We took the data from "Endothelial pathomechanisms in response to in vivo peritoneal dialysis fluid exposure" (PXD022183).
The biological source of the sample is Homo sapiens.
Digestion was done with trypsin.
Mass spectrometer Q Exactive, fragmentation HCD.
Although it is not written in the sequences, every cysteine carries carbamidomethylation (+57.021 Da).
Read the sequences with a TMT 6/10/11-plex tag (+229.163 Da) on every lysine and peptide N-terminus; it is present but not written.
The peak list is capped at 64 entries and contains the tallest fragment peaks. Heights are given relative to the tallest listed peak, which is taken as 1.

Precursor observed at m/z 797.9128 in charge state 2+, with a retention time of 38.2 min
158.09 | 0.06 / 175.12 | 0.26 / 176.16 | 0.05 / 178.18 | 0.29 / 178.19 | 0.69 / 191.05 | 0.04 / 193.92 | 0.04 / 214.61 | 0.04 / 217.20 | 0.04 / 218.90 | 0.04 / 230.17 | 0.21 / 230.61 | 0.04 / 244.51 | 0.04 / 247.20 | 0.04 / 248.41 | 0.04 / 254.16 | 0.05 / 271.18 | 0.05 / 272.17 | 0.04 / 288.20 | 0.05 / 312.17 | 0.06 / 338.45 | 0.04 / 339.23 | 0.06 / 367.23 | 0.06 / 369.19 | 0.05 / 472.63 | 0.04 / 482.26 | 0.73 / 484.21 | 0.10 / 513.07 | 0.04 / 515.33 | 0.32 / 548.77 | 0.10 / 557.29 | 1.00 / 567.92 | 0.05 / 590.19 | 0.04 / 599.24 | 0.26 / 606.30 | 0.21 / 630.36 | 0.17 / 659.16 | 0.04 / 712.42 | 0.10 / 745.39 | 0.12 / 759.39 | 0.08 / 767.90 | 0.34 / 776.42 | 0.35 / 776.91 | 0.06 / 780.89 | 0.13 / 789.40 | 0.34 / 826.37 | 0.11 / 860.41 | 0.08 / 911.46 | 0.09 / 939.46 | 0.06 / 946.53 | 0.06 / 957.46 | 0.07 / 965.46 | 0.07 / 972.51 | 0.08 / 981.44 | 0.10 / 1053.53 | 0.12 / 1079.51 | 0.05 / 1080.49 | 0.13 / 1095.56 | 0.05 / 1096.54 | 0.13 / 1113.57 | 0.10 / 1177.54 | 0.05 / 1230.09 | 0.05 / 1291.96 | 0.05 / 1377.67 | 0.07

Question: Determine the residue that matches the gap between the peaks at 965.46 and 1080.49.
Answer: Between the peaks lies a gap of 115.03, matching aspartate (D), for which the residue mass is 115.03.

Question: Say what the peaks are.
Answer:
175.12: y1
288.20: y2
515.33: y4
630.36: y5
745.39: y6
860.41: y7
1113.57: y9
557.29: y9^2
367.23: b1
482.26: b2
965.46: b6
1080.49: b7
158.09: y1-NH3
271.18: y2-NH3
1095.56: y9-H2O
1096.54: y9-NH3
548.77: y9-NH3^2
339.23: a1
789.40: parent-NH3^2
254.16: int(PR)
369.19: int(DPR)
484.21: int(DPRD)
599.24: int(PRDDD)
230.17: tag ion

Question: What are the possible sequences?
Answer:
  HDPRDDDLNLR: 99%

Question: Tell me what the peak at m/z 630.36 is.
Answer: Assignment for m/z 630.36: y5, i.e. the last 5 residues (DLNLR), charge 1+.

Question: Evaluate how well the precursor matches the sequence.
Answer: Theory gives m/z 797.9104; the error is then +3.0 ppm.

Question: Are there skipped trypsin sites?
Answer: 1, C-terminal to R4.

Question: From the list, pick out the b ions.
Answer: b1, b2, b6 and b7.